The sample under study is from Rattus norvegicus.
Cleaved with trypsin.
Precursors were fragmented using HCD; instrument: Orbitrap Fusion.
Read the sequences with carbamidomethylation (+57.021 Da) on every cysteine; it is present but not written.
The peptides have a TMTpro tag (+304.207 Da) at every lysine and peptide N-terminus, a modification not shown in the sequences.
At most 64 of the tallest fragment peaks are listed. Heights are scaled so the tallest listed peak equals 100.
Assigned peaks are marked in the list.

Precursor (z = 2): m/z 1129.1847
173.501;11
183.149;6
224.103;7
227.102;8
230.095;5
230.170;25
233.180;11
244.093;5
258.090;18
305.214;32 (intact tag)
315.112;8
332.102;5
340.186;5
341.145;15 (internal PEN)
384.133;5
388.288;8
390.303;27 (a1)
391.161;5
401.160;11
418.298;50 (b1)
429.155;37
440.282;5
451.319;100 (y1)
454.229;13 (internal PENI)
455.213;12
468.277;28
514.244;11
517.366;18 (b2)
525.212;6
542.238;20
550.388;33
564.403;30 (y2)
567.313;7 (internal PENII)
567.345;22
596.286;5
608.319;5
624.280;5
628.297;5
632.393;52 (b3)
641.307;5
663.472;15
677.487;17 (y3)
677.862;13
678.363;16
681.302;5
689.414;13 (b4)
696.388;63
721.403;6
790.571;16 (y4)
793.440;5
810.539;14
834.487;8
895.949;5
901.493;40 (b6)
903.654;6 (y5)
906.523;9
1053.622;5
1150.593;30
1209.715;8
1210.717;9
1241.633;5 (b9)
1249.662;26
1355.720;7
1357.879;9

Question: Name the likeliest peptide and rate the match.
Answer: IVDGPDPENIILILK [almost certain]